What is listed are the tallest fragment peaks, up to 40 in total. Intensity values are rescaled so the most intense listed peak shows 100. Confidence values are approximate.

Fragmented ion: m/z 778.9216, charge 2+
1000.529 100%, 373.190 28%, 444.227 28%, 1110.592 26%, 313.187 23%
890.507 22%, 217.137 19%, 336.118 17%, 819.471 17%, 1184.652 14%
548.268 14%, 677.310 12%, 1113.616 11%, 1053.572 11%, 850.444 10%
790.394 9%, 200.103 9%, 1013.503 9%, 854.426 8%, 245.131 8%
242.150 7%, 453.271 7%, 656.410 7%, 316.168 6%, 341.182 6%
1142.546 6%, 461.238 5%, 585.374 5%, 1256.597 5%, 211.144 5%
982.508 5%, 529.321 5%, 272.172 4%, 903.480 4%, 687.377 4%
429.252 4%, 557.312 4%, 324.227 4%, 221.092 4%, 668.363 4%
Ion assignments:
ion	m/z
y5+	461.24
y6+	548.27
y7+	677.31
y8+	790.39
y9+	903.48
y10+	1000.53
y11+	1113.62
y12+	1184.65
b2+	245.13
b3+	373.19
b4+	444.23
b5+	557.31
a2+	217.14
internal-QA	200.10
internal-LP	211.14
internal-LQ	242.15
internal-LQA	313.19
internal-LPL	324.23
internal-PLIE	453.27
Proposed sequence: MLQALPLIESGAADK
ID confidence: very high
Could also be: nothing close
PTMs: none; Monoisotopic mass: 1555.8280 Da; Matched intensity: 63%; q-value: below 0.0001

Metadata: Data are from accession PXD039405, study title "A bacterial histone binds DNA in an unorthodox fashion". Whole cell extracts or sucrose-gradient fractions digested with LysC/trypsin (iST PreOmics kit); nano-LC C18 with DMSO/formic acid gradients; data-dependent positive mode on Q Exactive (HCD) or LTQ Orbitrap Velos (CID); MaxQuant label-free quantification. Peptides were produced with trypsin as the protease. Fragmentation was done with HCD.